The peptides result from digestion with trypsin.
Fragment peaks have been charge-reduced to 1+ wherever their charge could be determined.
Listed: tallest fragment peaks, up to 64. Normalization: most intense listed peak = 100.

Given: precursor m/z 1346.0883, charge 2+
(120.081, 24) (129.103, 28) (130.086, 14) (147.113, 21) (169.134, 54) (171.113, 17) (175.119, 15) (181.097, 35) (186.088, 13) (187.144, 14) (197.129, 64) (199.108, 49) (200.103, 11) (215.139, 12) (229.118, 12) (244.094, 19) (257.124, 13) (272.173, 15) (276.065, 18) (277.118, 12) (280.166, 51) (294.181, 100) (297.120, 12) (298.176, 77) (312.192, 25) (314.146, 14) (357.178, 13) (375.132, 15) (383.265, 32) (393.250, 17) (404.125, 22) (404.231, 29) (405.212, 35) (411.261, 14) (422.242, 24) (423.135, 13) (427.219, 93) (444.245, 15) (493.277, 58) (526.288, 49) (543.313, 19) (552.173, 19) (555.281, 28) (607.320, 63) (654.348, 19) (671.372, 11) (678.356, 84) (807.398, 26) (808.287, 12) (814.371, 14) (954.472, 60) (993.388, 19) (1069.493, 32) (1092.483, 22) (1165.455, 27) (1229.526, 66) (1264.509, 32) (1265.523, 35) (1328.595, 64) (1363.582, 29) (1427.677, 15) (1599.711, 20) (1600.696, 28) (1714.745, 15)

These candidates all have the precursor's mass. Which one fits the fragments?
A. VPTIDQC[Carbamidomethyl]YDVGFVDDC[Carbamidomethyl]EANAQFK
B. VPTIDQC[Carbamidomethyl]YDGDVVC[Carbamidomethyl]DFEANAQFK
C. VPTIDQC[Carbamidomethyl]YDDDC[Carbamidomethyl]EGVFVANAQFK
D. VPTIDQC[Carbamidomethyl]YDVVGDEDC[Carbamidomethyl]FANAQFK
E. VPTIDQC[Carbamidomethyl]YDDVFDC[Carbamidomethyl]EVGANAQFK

Option B, VPTIDQC[Carbamidomethyl]YDGDVVC[Carbamidomethyl]DFEANAQFK. b and y ions with a match: 16 for A, 22 for B, 15 for C, 16 for D and 15 for E.

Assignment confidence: almost certain, 99%
Interpreted peaks:
| m/z | ion |
|---|---|
| 120.081 | imm F |
| 129.103 | y1-H2O |
| 130.086 | y1-NH3 |
| 147.113 | y1 |
| 169.134 | a2 |
| 171.113 | internal PT-CO |
| 181.097 | internal PT-H2O |
| 186.088 | internal AN |
| 187.144 | internal TI-CO |
| 197.129 | b2 |
| 199.108 | internal PT |
| 200.103 | internal AQ |
| 215.139 | internal TI |
| 229.118 | internal ID |
| 244.094 | internal DQ |
| 257.124 | internal ANA |
| 276.065 | internal C[Carbamidomethyl]D |
| 277.118 | internal FE |
| 280.166 | b3-H2O |
| 294.181 | y2 |
| 298.176 | b3 |
| 312.192 | internal PTI |
| 314.146 | internal NAQ |
| 357.178 | internal IDQ |
| 375.132 | internal VC[Carbamidomethyl]D |
| 383.265 | a4 |
| 393.250 | b4-H2O |
| 404.125 | internal DQC[Carbamidomethyl] |
| 404.231 | y3-H2O |
| 405.212 | y3-NH3 |
| 411.261 | b4 |
| 422.242 | y3 |
| 423.135 | internal C[Carbamidomethyl]DF |
| 427.219 | internal PTID |
| 493.277 | y4 |
| 526.288 | b5 |
| 552.173 | internal C[Carbamidomethyl]DFE |
| 555.281 | internal PTIDQ |
| 607.320 | y5 |
| 654.348 | b6 |
| 678.356 | y6 |
| 807.398 | y7 |
| 814.371 | b7 |
| 954.472 | y8 |
| 1069.493 | y9 |
| 1229.526 | y10 |
| 1264.509 | b11 |
| 1265.523 | b11 isotope |
| 1328.595 | y11 |
| 1363.582 | b12 |
| 1427.677 | y12 |
| 1599.711 | y14 |
| 1714.745 | y15 |